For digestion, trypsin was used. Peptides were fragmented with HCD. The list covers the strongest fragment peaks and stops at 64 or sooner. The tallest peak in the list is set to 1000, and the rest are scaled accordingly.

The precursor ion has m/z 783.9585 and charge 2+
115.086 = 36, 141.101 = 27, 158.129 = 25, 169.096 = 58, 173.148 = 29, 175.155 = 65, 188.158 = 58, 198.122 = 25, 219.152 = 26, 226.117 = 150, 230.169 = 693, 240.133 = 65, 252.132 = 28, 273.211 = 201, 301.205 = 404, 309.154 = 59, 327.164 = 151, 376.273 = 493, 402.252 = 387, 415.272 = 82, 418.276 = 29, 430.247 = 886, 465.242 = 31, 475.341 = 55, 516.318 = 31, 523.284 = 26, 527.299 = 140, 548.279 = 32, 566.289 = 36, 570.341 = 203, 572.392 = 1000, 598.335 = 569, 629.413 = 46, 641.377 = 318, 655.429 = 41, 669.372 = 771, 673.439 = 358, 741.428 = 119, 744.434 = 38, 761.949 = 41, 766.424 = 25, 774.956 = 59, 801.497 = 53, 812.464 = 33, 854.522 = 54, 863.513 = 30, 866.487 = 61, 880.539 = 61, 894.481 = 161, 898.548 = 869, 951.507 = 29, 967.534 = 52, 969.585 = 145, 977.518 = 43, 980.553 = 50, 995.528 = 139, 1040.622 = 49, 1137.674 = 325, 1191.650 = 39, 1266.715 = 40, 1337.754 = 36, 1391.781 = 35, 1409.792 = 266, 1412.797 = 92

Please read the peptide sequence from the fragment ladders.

For the precursor at m/z 783.9585 in charge state 2+, the neutral mass is 1565.902 Da.

y ladder from the C-terminus, baseline water + proton = 19.018:
y1 376.273: +357.255 = K(+229.16)
y2 475.341: +99.068 = V
y3 572.392: +97.051 = P
y4 673.439: +101.047 = T
y5 801.497: +128.058 = Q
y6 898.548: +97.051 = P
y7 969.585: +71.037 = A
y8 1040.622: +71.037 = A
y9 1137.674: +97.052 = P
y10 1266.715: +129.041 = E
Difference between MH+ and the last y ion: 300.19 = A with the terminal +229.16

For the b series, read from the N-terminus and start from a proton (1.007):
b1 301.205: +300.198 = A with the terminal +229.16
b2 430.247: +129.042 = E
b3 527.299: +97.052 = P
b4 598.335: +71.036 = A
b5 669.372: +71.037 = A
b6 766.424: +97.052 = P
b7 894.481: +128.057 = Q
b8 995.528: +101.047 = T
b10 1191.650: +196.122 = possibly P + V
Delta mass, final b ion to full peptide (MH+ minus water): 357.25 = K(+229.16)

Peptide match [+229.1629]-AEPAAPQTPVK[+229.1629]; calc. mass 1565.918 Da.

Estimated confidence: 0.99
Fragment annotation: 572.392 is y_3, 430.247 is b_2, 898.548 is y_6, 669.372 is b_5, 230.169 is whole tag, 598.335 is b_4, 376.273 is y_1, 301.205 is b_1, 402.252 is a_2, 673.439 is y_4, 1137.674 is y_9, 641.377 is a_5, 570.341 is a_4, 273.211 is a_1, 894.481 is b_7, 327.164 is internal-PQT, 226.117 is internal-PQ, 969.585 is y_7, 527.299 is b_3, 995.528 is b_8, 240.133 is internal-PAA, 880.539 is y_6-18, 866.487 is a_7, 774.956 is p-18^2, 309.154 is internal-PQT-18, 169.096 is internal-PA, 475.341 is y_2, 801.497 is y_5, 967.534 is a_8, 1040.622 is y_8, 977.518 is b_8-18, 655.429 is y_4-18, 1266.715 is y_10, 1191.650 is b_10, 566.289 is internal-PAAPQT, 465.242 is internal-PAAPQ, 141.101 is internal-PA-28, 523.284 is internal-PQTPV, 198.122 is internal-PQ-28, 766.424 is b_6